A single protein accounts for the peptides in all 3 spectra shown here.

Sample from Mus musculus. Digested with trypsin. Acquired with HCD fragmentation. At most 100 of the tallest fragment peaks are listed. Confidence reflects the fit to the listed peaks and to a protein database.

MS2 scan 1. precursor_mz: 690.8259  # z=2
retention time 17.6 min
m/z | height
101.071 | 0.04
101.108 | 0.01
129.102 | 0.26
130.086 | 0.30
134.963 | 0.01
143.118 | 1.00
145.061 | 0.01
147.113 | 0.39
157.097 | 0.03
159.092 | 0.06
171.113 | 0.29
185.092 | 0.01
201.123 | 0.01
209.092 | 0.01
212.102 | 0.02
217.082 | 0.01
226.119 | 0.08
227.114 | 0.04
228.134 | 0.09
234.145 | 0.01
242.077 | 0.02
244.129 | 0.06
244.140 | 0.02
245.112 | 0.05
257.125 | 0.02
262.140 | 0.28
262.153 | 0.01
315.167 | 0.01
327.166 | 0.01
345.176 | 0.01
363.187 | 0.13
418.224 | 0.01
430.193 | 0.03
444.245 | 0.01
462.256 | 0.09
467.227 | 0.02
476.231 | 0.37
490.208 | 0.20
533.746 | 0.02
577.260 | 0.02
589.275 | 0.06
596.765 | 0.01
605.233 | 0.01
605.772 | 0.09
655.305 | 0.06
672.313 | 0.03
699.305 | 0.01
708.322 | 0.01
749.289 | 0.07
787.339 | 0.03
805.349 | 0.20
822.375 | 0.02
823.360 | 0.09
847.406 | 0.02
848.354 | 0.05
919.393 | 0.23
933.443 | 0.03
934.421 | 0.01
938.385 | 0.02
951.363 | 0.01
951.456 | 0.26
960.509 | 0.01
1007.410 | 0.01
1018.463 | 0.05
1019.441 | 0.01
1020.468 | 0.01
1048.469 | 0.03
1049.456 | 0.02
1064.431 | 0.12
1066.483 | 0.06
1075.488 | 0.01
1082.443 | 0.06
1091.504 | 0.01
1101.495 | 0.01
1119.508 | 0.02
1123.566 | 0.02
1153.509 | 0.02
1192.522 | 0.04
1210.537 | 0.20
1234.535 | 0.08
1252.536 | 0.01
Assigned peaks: 147.113 is y1 +K; 262.140 is y2 +D; 363.187 is y3 +T; 462.256 is y4 +V; 708.322 is y6 +MD; 951.456 is y8 +SR; 476.231 is y8++; 1066.483 is y9 +N(deam); 533.746 is y9++; 1153.509 is y10 +S; 577.260 is y10++; 1210.537 is y11 +G; 605.772 is y11++; 655.305 is y12++ +V; 171.113 is b2 +AV; 228.134 is b3 +G; 315.167 is b4 +S; 430.193 is b5 +N(deam); 919.393 is b9; 1018.463 is b10 +V; 1119.508 is b11 +T; 1234.535 is b12 +D; 129.102 is y1-H2O; 130.086 is y1-NH3; 244.129 is y2-H2O; 245.112 is y2-NH3; 345.176 is y3-H2O; 444.245 is y4-H2O; 933.443 is y8-H2O; 934.421 is y8-NH3; 467.227 is y8-H2O++; 1048.469 is y9-H2O; 1049.456 is y9-NH3; 1192.522 is y11-H2O; 596.765 is y11-H2O++; 787.339 is b8-NH3; 1101.495 is b11-H2O; 143.118 is a2; 145.061 is internal GS; 157.097 is internal VG; 201.123 is internal VT; 217.082 is internal TD; 244.140 is internal SR; 490.208 is internal N(deam)SRM; 101.108 is imm(K)
Best hit: AVGSN(deam)SRMDVTDK
Estimated probability: 99%
Alternative assignments: -

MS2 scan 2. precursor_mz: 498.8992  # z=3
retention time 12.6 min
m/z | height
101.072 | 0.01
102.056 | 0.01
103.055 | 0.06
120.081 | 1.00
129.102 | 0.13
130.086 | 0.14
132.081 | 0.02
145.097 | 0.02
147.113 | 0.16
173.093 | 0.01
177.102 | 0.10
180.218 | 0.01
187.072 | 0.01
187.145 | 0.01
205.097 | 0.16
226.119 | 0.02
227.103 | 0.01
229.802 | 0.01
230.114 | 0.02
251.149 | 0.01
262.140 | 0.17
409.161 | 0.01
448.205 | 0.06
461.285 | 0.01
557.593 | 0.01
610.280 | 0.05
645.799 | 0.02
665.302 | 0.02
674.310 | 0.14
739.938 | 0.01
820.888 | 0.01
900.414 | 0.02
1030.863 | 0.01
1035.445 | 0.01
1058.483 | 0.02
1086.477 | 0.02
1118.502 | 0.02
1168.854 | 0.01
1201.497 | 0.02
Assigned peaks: 147.113 is y1 +K; 262.140 is y2 +D; 448.205 is y4 +GE; 1118.502 is y10; 610.280 is y11++ +T; 645.799 is y12++ +A; 205.097 is b2 +FG; 129.102 is y1-H2O; 130.086 is y1-NH3; 665.302 is y13-H2O++; 177.102 is a2; 145.097 is internal AT-CO; 173.093 is internal AT; 187.072 is internal EG; 227.103 is internal PE; 230.114 is internal GAT; 102.056 is imm(E); 120.081 is imm(F)
Best hit: FGATSSRNPEGEDK
Estimated probability: 99%
Alternative assignments: -

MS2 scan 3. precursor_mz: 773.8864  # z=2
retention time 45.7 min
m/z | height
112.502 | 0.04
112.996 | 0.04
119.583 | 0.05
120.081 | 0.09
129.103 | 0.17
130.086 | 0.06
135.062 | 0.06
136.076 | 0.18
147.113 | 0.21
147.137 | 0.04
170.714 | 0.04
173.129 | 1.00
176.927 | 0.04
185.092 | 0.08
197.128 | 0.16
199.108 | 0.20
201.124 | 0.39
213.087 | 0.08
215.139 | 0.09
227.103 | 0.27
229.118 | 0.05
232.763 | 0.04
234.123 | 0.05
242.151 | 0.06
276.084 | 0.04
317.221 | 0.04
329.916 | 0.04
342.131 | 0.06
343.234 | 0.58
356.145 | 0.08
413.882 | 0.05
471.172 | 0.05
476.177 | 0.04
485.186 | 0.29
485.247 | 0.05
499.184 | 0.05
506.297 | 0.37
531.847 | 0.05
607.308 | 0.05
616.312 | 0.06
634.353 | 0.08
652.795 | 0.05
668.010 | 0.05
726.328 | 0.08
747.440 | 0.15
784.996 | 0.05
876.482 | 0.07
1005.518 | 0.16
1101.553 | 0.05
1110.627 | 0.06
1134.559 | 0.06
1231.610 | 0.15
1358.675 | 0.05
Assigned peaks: 147.113 is y1 +K; 343.234 is y3 +PV; 506.297 is y4 +Y; 634.353 is y5 +Q; 747.440 is y6 +I; 876.482 is y7 +E; 1005.518 is y8 +E; 1134.559 is y9 +E; 1231.610 is y10 +P; 616.312 is y10++; 201.124 is b2 +SL; 129.103 is y1-H2O; 130.086 is y1-NH3; 607.308 is y10-H2O++; 173.129 is a2; 185.092 is internal DP-CO; 197.128 is internal PV; 199.108 is internal PE-CO; 213.087 is internal DP; 227.103 is internal PE; 229.118 is internal LD; 242.151 is internal IQ; 342.131 is internal DPE; 356.145 is internal PEE; 471.172 is internal DPEE; 485.186 is internal PEEE; 726.328 is internal PEEEIQ; 136.076 is imm(Y)
Best hit: SLDPEEEIQYPVK
Estimated probability: 99%
Alternative assignments: -

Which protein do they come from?
Protein-glutamine gamma-glutamyltransferase E (Tgm3, Q08189).

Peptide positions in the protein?
AVGSNSRMDVTDK (427-439), FGATSSRNPEGEDK (466-479), SLDPEEEIQYPVK (542-554).

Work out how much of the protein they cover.
Sequence coverage is 6% (40 of 693 residues).